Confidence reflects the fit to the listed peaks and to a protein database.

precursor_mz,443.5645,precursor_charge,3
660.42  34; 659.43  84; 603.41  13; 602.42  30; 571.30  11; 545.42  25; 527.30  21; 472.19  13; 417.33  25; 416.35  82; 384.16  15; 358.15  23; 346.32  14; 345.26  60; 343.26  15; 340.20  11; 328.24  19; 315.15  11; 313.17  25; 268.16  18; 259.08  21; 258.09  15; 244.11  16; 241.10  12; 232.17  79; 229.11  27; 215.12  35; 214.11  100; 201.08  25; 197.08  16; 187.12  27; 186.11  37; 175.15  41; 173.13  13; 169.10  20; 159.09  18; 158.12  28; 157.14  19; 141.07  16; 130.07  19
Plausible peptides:
* VNVEEVGGEALGR	almost certain
Modifications: none; Formula: C55H93N17O21; Precursor error: -1.1 ppm; Explained intensity: 67%; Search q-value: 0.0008; Measured neutral mass: 1327.672 Da; Order not fixed by the main ion series: V1-N2
Fragment annotation: 214.11 b2, 659.43 y7, 416.35 y4, 232.17 y2, 345.26 y3, 175.15 y1, 186.11 a2, 660.42 y7 iso1, 602.42 y6, 158.12 y1-NH3, 417.33 y4 iso1, 313.17 b3, 545.42 y5, 527.30 y5-H2O, 328.24 y3-NH3, 157.14 y1-H2O or b3++, 197.08 b2-NH3, 603.41 y6 iso1, 173.13 y3++, 571.30 b5

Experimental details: The protease used was trypsin. MS/MS fragmentation: HCD. Low-resolution MS/MS; allow 0.5 m/z on fragment masses.